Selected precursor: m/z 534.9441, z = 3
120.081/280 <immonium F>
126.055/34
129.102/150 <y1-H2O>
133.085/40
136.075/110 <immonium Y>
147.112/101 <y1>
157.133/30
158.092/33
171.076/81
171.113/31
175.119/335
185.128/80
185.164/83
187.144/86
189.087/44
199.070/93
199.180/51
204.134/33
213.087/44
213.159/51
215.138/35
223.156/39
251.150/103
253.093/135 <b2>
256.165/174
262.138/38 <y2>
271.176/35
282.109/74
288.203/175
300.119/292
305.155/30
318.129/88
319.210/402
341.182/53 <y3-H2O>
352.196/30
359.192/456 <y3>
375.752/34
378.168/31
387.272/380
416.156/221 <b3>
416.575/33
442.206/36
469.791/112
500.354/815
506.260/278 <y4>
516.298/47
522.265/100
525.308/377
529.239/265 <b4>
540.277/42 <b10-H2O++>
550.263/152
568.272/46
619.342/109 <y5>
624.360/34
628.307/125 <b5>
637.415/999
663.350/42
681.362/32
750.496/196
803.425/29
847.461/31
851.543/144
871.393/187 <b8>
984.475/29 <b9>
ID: DHYLVEGGLIFPDK (confidence 99%)
Modifications: none; Formula: C75H111N17O22; Theoretical neutral mass: 1601.8090 Da; Error: +0.9 ppm; Cleavages seen: 10 of 13; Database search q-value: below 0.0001; Precursor neutral mass: 1601.810 Da

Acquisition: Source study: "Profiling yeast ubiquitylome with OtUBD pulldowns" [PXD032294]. Sample origin: Saccharomyces cerevisiae. The sample: material: whole cell lysate, affinity pulldown eluate; medium: YPD; time: mid-exponential phase. The protease here was trypsin. The data come from Q Exactive.